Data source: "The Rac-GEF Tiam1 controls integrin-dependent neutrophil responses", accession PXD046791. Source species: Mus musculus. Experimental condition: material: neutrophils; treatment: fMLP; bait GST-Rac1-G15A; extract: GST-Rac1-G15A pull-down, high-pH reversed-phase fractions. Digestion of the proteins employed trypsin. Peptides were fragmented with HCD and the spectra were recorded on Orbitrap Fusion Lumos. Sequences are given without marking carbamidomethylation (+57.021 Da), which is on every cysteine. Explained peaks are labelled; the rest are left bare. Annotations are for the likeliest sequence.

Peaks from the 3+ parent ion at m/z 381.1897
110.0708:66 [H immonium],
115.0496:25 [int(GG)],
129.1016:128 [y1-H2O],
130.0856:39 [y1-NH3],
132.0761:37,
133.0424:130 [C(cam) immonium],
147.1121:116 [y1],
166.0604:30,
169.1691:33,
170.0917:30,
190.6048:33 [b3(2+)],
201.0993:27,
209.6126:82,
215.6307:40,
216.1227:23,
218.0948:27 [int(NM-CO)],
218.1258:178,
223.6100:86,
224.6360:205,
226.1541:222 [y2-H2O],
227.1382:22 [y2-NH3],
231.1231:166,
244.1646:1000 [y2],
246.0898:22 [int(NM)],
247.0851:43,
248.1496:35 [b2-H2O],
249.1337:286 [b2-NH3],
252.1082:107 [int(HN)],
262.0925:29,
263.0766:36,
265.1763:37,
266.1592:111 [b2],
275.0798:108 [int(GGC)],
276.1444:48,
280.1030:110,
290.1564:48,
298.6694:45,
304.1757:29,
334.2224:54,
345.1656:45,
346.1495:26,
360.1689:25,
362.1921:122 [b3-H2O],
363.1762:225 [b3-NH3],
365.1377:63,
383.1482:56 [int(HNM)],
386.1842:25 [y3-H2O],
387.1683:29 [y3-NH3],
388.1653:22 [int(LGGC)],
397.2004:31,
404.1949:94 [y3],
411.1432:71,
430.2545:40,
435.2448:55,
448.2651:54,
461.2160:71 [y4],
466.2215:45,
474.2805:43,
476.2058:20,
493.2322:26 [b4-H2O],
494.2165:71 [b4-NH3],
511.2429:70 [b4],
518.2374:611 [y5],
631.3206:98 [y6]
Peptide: KHNMLGGCPK (confident)
Mods: only the fixed ones
Theoretical neutral mass: 1140.5532 Da
Precursor mass error: -5.2 ppm
Matched intensity: 67%
Observed mass: 1140.547 Da
Termini: one end was not made by the enzyme